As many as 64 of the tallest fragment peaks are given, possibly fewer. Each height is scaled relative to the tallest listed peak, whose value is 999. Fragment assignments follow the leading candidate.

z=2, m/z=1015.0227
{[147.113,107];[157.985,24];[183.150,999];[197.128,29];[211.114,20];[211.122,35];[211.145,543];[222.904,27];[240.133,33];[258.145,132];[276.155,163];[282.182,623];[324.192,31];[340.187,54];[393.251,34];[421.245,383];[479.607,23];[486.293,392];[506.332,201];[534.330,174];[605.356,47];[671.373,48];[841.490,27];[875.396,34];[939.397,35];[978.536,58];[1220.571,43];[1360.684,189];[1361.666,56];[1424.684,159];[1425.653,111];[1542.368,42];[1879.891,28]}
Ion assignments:
ion	m/z
internal PLA	282.182
y4	486.293
b4	421.245
a5	506.332
y14-64	1360.684
b5	534.330
y2	276.155
y14	1424.684
y2-18	258.145
y1	147.113
y10	978.536
internal PIE	340.187
y7	671.373
a4	393.251
b3	324.192
a2	197.128
Top candidate: [Gln->pyro-Glu]-QLVPLAPSM[Oxidation]DHGLGGAPIEK
Confidence in the match: 0.99
PTMs: cyclisation to pyroglutamate on the N-terminus and oxidation on M9 | Calculated mass: 2028.0350 Da | Share of listed intensity explained: 57% | Bond coverage: 9 of 19 | Protein match: non-specific serine/threonine protein kinase (SMACR_02237, A0A8S8ZFS3) | Location: 680-699 | Protein's organism: Sordaria macrospora | Measured neutral mass: 2028.031 Da | Residues the ladder does not order: Q1-V3, P7-D10, H11-L13, G14-A16, P17-I18

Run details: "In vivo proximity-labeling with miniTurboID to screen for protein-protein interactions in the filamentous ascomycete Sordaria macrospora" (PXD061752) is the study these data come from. Sampled organism(s): Sordaria macrospora. Proximity labeling (BioID) with a smaller miniTurboID biotin ligase was tested in the filamentous fungus Sordaria macrospora, using the STRIPAK interactor SCI1 as bait. Strains expressing SCI1-TurboID, SCI1-miniTurboID (complementing a sci1 deletion) or free TurboID (control) were grown in three biological replicates, and biotinylated proteins were enriched and identified by label-free LC-MS. Sample conditions: material: mycelium, biotin affinity-enriched proteins; medium: Biomalt maize medium. enzyme=trypsin. Analysis was carried out on Q Exactive HF. Peaks come from MaxQuant's processed lists, in which most multiply charged fragments are given as 1+.